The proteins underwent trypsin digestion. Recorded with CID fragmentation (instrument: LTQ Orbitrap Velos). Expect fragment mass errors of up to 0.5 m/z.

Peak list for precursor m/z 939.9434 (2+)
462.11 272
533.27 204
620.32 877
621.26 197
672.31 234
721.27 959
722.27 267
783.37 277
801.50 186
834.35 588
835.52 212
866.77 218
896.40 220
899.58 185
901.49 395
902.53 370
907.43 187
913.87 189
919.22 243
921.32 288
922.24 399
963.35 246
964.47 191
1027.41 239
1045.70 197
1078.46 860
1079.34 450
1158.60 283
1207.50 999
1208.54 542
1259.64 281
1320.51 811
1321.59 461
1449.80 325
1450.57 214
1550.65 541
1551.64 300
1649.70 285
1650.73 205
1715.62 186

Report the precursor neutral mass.
A neutral mass of 1877.872 Da follows from (m/z − 1.00728) × 2.

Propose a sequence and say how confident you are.
TQVTELEDELTSAEDAK [0.99]

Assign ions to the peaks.
462.11 (y(4)), 533.27 (y(5)), 620.32 (y(6)), 621.26 (y(6) M+1), 672.31 (b(6)), 721.27 (y(7)), 722.27 (y(7) M+1), 783.37 (b(7)-H2O), 801.50 (b(7)), 834.35 (y(8)), 835.52 (y(8) M+1), 963.35 (y(9)), 964.47 (y(9) M+1), 1027.41 (b(9)-H2O), 1078.46 (y(10)), 1079.34 (y(10) M+1), 1158.60 (b(10)), 1207.50 (y(11)), 1208.54 (y(11) M+1), 1259.64 (b(11)), 1320.51 (y(12)), 1321.59 (y(12) M+1), 1449.80 (y(13)), 1550.65 (y(14)), 1551.64 (y(14) M+1), 1649.70 (y(15)), 1650.73 (y(15) M+1), 1715.62 (b(16)-NH3)